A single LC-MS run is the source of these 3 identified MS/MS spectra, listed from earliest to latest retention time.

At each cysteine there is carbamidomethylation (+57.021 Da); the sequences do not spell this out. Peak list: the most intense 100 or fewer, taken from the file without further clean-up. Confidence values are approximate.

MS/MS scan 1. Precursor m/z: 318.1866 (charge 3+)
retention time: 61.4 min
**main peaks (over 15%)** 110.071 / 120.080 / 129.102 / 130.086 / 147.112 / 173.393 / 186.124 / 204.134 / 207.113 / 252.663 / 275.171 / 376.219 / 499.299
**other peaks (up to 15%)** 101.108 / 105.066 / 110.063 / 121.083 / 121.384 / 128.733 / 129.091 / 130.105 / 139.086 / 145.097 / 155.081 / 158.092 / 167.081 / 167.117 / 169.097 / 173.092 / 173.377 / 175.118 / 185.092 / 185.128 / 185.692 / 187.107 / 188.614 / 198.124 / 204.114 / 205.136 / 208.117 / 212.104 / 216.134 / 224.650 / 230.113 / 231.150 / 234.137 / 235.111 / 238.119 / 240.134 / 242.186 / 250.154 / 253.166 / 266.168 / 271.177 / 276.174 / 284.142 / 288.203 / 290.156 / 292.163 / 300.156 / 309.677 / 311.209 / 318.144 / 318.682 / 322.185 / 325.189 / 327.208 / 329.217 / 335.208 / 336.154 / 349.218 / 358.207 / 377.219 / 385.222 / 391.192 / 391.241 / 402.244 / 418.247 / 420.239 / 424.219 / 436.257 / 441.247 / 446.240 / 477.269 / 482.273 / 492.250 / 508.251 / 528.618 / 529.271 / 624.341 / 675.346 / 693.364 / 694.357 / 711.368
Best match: LKSFTTAGK
Assignment confidence: 99%
Alternative assignments: none
Fragment annotation: 101.11: imm(K), 120.08: imm(F), 121.08: imm(F) isotope, 129.10: y1-H2O, 130.09: y1-NH3, 130.11: y1-H2O isotope, 147.11: y1, 186.12: y2-H2O, 187.11: y2-NH3, 188.61: y4++, 204.13: y2, 205.14: y2 isotope, 212.10: TAG-H2O internal, 230.11: TAG internal, 242.19: b2, 275.17: y3, 276.17: y3 isotope, 311.21: b3-H2O, 318.14: SFT-H2O internal, 329.22: b3, 336.15: SFT internal, 358.21: y4-H2O, 376.22: y4, 377.22: y4 isotope, 420.24: y8++, 477.27: y5, 624.34: y6, 693.36: y7-H2O, 711.37: y7

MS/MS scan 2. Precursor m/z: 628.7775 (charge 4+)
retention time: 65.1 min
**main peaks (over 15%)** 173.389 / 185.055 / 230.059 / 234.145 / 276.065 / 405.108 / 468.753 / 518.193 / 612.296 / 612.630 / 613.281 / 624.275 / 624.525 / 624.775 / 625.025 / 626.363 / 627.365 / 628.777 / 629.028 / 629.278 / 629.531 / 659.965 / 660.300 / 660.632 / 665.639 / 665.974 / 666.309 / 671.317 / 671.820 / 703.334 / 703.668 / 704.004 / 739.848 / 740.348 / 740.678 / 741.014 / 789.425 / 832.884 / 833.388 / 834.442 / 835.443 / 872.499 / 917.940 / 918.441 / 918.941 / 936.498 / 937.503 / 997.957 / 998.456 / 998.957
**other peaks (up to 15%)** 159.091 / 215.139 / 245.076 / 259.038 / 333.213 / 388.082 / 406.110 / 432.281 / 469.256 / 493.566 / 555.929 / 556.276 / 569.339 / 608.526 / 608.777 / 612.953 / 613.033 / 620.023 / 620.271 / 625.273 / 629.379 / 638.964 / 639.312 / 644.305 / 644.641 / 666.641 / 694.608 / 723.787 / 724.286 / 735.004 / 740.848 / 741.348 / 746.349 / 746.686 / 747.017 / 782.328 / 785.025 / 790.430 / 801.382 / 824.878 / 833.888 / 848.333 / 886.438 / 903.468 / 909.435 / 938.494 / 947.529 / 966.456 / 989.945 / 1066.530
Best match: CDELCGIWHGAM[Oxidation]YNYGHVVSK
Assignment confidence: 99%
Alternative assignments: none
Fragment annotation: 159.09: imm(W), 234.15: y2, 245.08: DE internal, 276.07: b2, 333.21: y3, 405.11: b3, 406.11: b3 isotope, 432.28: y4, 493.57: y13+++, 518.19: b4, 569.34: y5, 612.30: y16+++, 612.63: y16+++ isotope, 624.28: prec-H2O++++, 624.53: prec-NH3++++, 624.78: prec-NH3++++ isotope, 625.03: prec-NH3++++ 2nd isotope, 625.27: prec-NH3++++ 3rd isotope, 626.36: y6, 627.37: y6 isotope, 628.78: prec++++, 629.03: prec++++ isotope, 629.28: prec++++ 2nd isotope, 629.53: prec++++ 3rd isotope, 665.64: y17+++, 665.97: y17+++ isotope, 666.31: y17+++ 2nd isotope, 666.64: y17+++ 3rd isotope, 671.32: y12++, 671.82: y12++ isotope, 703.33: y18+++, 703.67: y18+++ isotope, 704.00: y18+++ 2nd isotope, 723.79: b12++, 724.29: b12++ isotope, 739.85: y13++, 740.35: y13++ isotope, 740.85: y13++ 2nd isotope, 741.35: y13++ 3rd isotope, 746.35: y19+++, 746.69: y19+++ isotope, 747.02: y19+++ 2nd isotope, 789.43: y7, 790.43: y7 isotope, 832.88: y14++, 833.39: y14++ isotope, 833.89: y14++ 2nd isotope, 848.33: b7, 886.44: y8-NH3, 903.47: y8, 909.44: y16-NH3++, 917.94: y16++, 918.44: y16++ isotope, 918.94: y16++ 2nd isotope, 997.96: y17++, 998.46: y17++ isotope, 998.96: y17++ 2nd isotope, 1066.53: y9

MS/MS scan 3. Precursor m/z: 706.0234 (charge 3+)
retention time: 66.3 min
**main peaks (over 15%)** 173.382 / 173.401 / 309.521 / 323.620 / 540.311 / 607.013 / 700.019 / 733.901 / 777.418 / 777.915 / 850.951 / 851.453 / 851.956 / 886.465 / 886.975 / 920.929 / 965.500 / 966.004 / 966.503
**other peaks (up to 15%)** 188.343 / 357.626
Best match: GEGTAFSSGGDVHEIIGELLK
Assignment confidence: 90%
Alternative assignments: none
Fragment annotation: 700.02: prec-H2O+++, 733.90: y14++, 777.42: y15++, 777.92: y15++ isotope, 850.95: y16++, 851.45: y16++ isotope, 851.96: y16++ 2nd isotope, 886.47: y17++, 886.98: y17++ isotope, 965.50: y19++, 966.00: y19++ isotope, 966.50: y19++ 2nd isotope

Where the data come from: Sample origin: Ferrimicrobium acidiphilum DSM 19497. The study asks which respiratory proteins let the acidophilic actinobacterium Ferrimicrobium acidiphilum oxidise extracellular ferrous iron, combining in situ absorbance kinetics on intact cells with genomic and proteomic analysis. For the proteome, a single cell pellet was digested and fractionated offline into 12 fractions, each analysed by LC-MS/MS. Sample conditions: run type: fraction series; strain: DSM 19497; material: cells; fraction: basic reverse phase fraction 01. Peptides were produced with trypsin as the protease. Note that the data were acquired on Orbitrap Fusion with HCD fragmentation.